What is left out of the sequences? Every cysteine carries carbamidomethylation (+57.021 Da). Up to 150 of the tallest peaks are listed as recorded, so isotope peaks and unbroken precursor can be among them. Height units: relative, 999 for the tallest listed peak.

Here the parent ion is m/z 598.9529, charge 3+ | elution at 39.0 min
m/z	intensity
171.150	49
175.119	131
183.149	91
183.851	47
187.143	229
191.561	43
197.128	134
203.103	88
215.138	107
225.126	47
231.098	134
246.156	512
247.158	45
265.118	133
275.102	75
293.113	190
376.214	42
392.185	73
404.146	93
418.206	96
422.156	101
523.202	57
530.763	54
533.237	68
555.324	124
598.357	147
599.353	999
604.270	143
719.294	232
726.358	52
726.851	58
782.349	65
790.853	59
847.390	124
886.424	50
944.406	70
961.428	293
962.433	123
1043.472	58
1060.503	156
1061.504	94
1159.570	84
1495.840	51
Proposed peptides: {"ITEYEVVNKDADGDAR": "99%"}
Elemental formula: C75H119N21O30; Precursor mass error: -3.5 ppm; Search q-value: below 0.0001; Protein: DNA-directed RNA polymerase subunit beta' (rpoC, Q1LI21); Taxon: Cupriavidus metallidurans; Stretches of unproven order: I1-T2, E3-E5, G13-D14
Explained peaks: 175.12 y1 +R; 246.16 y2 +A; 418.21 y4 +GD; 533.24 y5 +D; 604.27 y6 +A; 719.29 y7 +D; 847.39 y8 +K; 961.43 y9 +N; 1060.50 y10 +V; 530.76 y10^2+; 1159.57 y11 +V; 790.85 y14^2+ +EYE; 215.14 b2 +IT; 944.41 y9-NH3; 1043.47 y10-NH3; 782.35 y14-NH3^2+; 197.13 b2-H2O; 187.14 a2; 203.10 int TE-CO; 231.10 int TE; 265.12 int EY-CO; 275.10 int EY-H2O; 293.11 int EY; 404.15 int EYE-H2O; 422.16 int EYE; 523.20 int TEYE; 247.16 y2 M+1; 962.43 y9 M+1; 1061.50 y10 M+1

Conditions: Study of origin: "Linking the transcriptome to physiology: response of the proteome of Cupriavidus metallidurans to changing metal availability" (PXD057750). The biological source of the sample is Cupriavidus metallidurans CH34. Sample details: medium: Tris-buffered mineral salt medium with sodium gluconate. The protease used was trypsin. Fragment spectra were generated by HCD and measured on Orbitrap Exploris 480.